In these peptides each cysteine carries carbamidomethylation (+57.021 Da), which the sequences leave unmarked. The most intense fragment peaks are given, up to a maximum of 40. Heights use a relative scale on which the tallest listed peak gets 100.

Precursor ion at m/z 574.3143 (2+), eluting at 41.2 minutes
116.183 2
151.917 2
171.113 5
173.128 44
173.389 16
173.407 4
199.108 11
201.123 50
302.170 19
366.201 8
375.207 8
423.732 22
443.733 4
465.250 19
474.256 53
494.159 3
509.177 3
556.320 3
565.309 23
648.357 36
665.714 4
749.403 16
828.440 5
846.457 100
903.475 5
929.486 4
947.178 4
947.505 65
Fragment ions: 648.357 [y6] | 749.403 [y7] | 375.207 [y7^2] | 846.457 [y8] | 423.732 [y8^2] | 947.505 [y9] | 474.256 [y9^2] | 201.123 [b2] | 302.170 [b3] | 366.201 [y7-H2O^2] | 828.440 [y8-H2O] | 929.486 [y9-H2O] | 465.250 [y9-H2O^2] | 173.128 [a2] | 565.309 [p-H2O^2] | 171.113 [int. TP-CO] | 199.108 [int. TP]
Hits:
1. TVTPTPTTTTK 90%
Mods: none | Bonds covered: 4 of 10 | From protein: DUF7507 domain-containing protein (FEAC_09300, A0A0D8FVB6) | Species: Ferrimicrobium acidiphilum | Precursor neutral mass: 1146.614 Da

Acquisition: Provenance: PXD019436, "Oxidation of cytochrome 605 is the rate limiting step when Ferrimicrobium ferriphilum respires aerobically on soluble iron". The sample is from Ferrimicrobium acidiphilum DSM 19497. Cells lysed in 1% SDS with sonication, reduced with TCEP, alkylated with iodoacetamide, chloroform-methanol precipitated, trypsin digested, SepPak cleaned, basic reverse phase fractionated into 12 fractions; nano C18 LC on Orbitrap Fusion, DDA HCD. Conditions of this sample: run type: fraction series; strain: DSM 19497; material: cells; fraction: basic reverse phase fraction 01. The enzyme used for digestion was trypsin. MS instrument: Orbitrap Fusion | fragmentation: HCD.